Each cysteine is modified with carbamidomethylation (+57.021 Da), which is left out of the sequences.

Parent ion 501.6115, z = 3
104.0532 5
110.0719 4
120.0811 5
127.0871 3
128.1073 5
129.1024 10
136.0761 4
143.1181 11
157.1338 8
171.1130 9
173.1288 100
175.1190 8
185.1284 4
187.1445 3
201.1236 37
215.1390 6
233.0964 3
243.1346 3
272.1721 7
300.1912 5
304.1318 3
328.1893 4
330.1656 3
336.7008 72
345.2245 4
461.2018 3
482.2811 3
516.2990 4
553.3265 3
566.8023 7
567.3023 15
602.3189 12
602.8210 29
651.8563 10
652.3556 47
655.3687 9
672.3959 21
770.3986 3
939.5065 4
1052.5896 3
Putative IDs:
1. TVVAMTLDPFRPR 0.99
Calculated monoisotopic mass: 1501.8075 Da
Error: +3.4 ppm
Matched intensity: 69%
Bonds covered: 6 of 12
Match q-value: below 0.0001
Residues whose order the peaks leave open: T1-V2, M5-D8, P9-R11
Identified fragments:
mz,ion
104.0532,immonium M
120.0811,immonium F
143.1181,internal VA-CO
171.1130,internal VA
173.1288,a2
175.1190,y1
187.1445,internal TL-CO
201.1236,b2
215.1390,internal TL
233.0964,internal MT
272.1721,y2
300.1912,b3
304.1318,internal AMT
328.1893,y5-NH3++
330.1656,internal TLD
336.7008,y5++
566.8023,y9++
602.3189,y10++
651.8563,y11++
655.3687,y5-NH3
672.3959,y5
770.3986,y6-NH3

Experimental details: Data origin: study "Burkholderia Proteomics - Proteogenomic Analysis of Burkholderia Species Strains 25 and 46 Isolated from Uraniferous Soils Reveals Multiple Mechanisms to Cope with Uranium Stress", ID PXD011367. The specimen is from Burkholderia sp. H5.7(2011). The sample was digested using trypsin. Instrument used: Q Exactive.